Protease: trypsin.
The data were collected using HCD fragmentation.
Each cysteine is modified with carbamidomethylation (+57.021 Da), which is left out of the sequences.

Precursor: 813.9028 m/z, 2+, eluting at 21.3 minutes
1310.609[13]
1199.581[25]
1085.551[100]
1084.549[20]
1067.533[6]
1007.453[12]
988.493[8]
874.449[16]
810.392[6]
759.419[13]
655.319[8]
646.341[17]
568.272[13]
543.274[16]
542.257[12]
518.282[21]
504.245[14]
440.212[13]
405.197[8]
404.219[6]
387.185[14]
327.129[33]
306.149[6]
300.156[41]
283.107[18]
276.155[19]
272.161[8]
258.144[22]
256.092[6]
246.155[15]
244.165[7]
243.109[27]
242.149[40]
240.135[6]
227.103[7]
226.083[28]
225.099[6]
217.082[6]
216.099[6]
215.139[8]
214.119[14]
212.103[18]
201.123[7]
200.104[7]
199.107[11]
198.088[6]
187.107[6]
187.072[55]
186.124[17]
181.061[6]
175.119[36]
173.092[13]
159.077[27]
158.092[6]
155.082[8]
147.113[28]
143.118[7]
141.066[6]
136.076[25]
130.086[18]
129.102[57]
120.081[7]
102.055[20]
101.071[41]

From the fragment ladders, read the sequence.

The precursor ion (m/z 813.9028, charge 2+) has a neutral mass of 1625.791 Da.

Reading the y ions from the C-terminus, with water plus a proton (19.018) as the start:
y1 147.113: +128.095 = K
y2 276.155: +129.042 = E
y3 405.197: +129.042 = a mass that would fit E
y4 518.282: +113.085 = L/I
y5 646.341: +128.059 = Q
y6 759.419: +113.078 = L/I
y7 874.449: +115.030 = D
y8 988.493: +114.044 = N
y9 1085.551: +97.058 = P
y10 1199.581: +114.030 = N
What is left from the last y ion to MH+: 427.22 = a gap of unknown composition

b ladder from the N-terminus, baseline proton = 1.007:
b ion 187.072: +186.065 = tentatively W, or A + D, or E + G, order unknown
b ion 300.156: +113.084 = L/I
b ion 542.257: +242.101 = tentatively N + Q, order unknown

The complement of y 1199.581 lies 128.07 from b 300.156: Q

So far the sequence reads {186.065}LQNPNDLQL{129.042}EK, with masses in place of the unread parts. Read L as L or I.

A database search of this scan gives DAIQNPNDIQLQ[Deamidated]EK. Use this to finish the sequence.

Gap 186.065 -> DA (186.064)
Gap 129.042 -> Q[Deamidated] (129.043)
Its calculated mass is 1625.790 Da, and the precursor gives 1625.791.

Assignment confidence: firm
Labelled peaks: 101.071 = imm. Q, 102.055 = imm. E, 129.102 = y1-H2O, 130.086 = y1-NH3, 147.113 = y1, 159.077 = a2, 187.072 = b2, 212.103 = int. NP, 242.149 = int. IQ, 243.109 = int. QN, 258.144 = y2-H2O, 272.161 = a3, 276.155 = y2, 300.156 = b3, 327.129 = int. PND, 387.185 = y3-H2O, 405.197 = y3, 440.212 = int. PNDI, 518.282 = y4, 542.257 = b5, 543.274 = y9 2+, 568.272 = int. PNDIQ, 646.341 = y5, 655.319 = y11-H2O 2+, 759.419 = y6, 874.449 = y7, 988.493 = y8, 1067.533 = y9-H2O, 1085.551 = y9, 1199.581 = y10, 1310.609 = y11-NH3